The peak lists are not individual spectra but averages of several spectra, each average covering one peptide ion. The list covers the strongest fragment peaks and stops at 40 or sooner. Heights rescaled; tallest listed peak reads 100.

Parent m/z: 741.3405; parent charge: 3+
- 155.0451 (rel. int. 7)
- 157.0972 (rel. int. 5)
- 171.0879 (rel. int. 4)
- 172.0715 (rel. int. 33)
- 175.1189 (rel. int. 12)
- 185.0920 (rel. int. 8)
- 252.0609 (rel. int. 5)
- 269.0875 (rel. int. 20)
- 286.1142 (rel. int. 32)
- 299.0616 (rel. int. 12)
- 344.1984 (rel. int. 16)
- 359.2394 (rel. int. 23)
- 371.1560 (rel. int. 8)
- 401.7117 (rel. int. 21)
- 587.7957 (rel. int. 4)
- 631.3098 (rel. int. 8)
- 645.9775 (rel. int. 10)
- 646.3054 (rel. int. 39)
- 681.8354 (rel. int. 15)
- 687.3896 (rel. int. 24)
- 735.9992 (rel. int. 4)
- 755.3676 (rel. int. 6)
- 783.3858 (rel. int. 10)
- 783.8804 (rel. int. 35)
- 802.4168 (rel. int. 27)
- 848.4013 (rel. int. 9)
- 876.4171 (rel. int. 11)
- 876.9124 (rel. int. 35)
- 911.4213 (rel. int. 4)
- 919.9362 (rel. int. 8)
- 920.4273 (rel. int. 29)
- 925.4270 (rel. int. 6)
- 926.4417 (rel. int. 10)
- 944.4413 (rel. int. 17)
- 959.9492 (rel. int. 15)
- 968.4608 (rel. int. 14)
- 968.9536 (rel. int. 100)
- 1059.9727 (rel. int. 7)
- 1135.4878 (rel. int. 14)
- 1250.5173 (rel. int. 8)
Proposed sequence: NGNPSGEGFTSGVTN[+0.9840]N[+0.9840]GRDALR
Chance of being right: 99%
Chemical formula: C89H140N30O37 | Monoisotopic mass: 2220.9996 Da | Cleavages seen: 14 of 21 | Protein match: Outer membrane porin C (ompC, P06996) | Residues the ladder does not order: N1-G2, G12-N15, G17-D19, A20-L21
Identified fragments:
175.1189	y1 +R
359.2394	y3 +AL
687.3896	y6 +GRD
344.1984	y6 2+
802.4168	y7 +N[+0.9840]
401.7117	y7 2+
587.7957	y11 2+
631.3098	y12 2+ +S
681.8354	y13 2+ +T
755.3676	y14 2+ +F
783.8804	y15 2+ +G
848.4013	y16 2+ +E
876.9124	y17 2+ +G
920.4273	y18 2+ +S
968.9536	y19 2+ +P
646.3054	y19 3+
172.0715	b2 +NG
286.1142	b3 +N
911.4213	y18-H2O 2+
959.9492	y19-H2O 2+
155.0451	b2-NH3
269.0875	b3-NH3
157.0972	internal-GV
185.0920	internal-PS
371.1560	internal-PSGE

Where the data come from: Organism(s): Escherichia coli. The technique used to fragment the peptides was HCD.